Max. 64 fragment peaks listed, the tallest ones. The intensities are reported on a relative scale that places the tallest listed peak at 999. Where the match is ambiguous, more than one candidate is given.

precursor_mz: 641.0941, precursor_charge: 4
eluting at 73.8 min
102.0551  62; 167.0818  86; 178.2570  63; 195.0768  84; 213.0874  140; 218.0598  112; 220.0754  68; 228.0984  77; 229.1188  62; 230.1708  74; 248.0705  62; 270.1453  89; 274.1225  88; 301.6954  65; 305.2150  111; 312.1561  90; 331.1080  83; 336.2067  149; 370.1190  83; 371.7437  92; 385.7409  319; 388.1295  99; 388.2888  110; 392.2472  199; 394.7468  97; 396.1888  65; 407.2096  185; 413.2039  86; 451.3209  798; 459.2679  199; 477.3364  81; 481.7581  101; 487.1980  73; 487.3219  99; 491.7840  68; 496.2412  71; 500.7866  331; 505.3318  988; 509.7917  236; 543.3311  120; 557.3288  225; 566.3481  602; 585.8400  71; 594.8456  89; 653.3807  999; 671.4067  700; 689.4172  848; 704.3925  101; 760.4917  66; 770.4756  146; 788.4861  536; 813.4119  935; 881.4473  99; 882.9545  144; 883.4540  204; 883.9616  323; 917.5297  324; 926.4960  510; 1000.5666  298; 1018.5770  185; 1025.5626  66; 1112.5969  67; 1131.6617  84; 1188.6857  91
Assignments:
653.3807	y3
505.3318	b2
813.4119	y4
689.4172	b4
451.3209	y1
671.4067	b4-H2O
566.3481	y2
788.4861	b5
926.4960	y5
917.5297	b6
1000.5666	b7-H2O
392.2472	b1
1018.5770	b7
407.2096	y4^2
770.4756	b5-H2O
218.0598	internal GC[+57.0215]
305.2150	intact tag
487.3219	b2-H2O
1188.6857	b9
274.1225	internal IC[+57.0215]
413.2039	internal PSVE
1131.6617	b8
477.3364	a2
220.0754	internal C[+57.0215]S-CO
1112.5969	y7
760.4917	a5
1025.5626	y6
102.0551	E immonium
229.1188	internal VE
248.0705	internal C[+57.0215]S
Top candidate: [+304.2071]-SLPSVETLGC[+57.0215]TSVIC[+57.0215]SDK[+304.2071], 99%
PTMs: a TMTpro tag on the N-terminus, carbamidomethylation on C10, carbamidomethylation on C15 and a TMTpro tag on K18
Elemental formula: C96[13C]14H187N23[15N]4O37S2
Precursor mass error: +3.9 ppm
Stretches of unproven order: P3-S4, C10-T11

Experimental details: Origin (species): Mus musculus. Sample conditions: material: heart. Digested with trypsin. Fragment spectra were generated by HCD and measured on Orbitrap Fusion Lumos.